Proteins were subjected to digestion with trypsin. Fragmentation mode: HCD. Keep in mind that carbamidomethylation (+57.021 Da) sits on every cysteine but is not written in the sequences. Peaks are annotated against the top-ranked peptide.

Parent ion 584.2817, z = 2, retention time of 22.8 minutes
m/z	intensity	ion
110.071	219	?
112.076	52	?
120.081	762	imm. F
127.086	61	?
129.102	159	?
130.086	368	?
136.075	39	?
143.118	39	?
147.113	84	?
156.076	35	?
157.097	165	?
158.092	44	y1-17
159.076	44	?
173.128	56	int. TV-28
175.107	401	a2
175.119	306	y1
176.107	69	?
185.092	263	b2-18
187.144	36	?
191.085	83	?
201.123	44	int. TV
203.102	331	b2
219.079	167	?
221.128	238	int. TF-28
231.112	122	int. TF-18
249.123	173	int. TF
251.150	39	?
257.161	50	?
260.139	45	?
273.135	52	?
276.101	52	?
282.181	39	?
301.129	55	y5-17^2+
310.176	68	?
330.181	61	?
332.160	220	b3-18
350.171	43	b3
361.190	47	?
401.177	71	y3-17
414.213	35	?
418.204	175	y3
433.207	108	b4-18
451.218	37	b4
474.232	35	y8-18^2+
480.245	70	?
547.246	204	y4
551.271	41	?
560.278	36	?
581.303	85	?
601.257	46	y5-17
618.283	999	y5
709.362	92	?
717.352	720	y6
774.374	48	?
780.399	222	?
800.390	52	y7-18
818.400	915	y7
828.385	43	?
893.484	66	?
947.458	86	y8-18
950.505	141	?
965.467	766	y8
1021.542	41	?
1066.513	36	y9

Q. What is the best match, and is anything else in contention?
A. TTFTVAQ[+0.9840]NER - near certain

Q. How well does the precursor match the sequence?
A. Referenced to the computed m/z of 584.2857, the error is -6.8 ppm.

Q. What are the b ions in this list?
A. b2, b3 and b4.

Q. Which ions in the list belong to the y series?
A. y1, y3, y4, y5, y6, y7, y8 and y9.